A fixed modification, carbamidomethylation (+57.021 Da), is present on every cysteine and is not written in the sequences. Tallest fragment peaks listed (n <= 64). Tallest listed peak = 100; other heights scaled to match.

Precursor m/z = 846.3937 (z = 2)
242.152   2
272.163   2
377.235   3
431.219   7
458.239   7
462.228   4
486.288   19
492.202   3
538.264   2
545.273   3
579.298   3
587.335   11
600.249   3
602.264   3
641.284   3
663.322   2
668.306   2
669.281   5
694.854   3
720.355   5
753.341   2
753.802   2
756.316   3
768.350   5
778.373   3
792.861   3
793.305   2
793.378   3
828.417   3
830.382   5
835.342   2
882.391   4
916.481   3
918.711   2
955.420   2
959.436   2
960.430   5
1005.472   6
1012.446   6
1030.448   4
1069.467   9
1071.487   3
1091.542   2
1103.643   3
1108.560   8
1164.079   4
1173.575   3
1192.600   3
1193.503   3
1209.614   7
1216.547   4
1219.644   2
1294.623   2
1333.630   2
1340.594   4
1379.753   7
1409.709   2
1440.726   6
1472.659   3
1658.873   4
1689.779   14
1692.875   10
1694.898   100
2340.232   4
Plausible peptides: {"LQSFFGGTVM[Oxidation]GESGMK": "70%", "LQSFFGGTVMGESGM[Oxidation]K": "20%"}
Positional isomers that this scan does not fully resolve.
From protein: Integrin alpha-3 (ITGA3, P26006) | Location: 771-786
Assigned peaks (top candidate): b2 242.152 | b4-H2O 458.239 | y12-NH3(2+) 600.249 | b6-NH3 663.322 | y9 955.420 | y11-CH4SO 1005.472 | y10 1012.446 | y11 1069.467 | y12 1216.547 | b13-NH3 1340.594

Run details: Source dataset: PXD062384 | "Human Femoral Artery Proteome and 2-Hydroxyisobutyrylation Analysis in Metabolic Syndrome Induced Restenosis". Organism: Homo sapiens. Protease for the digest: trypsin. MS used: timsTOF Pro. Processing: isotope clusters collapsed and converted to charge 1; other peaks left as measured.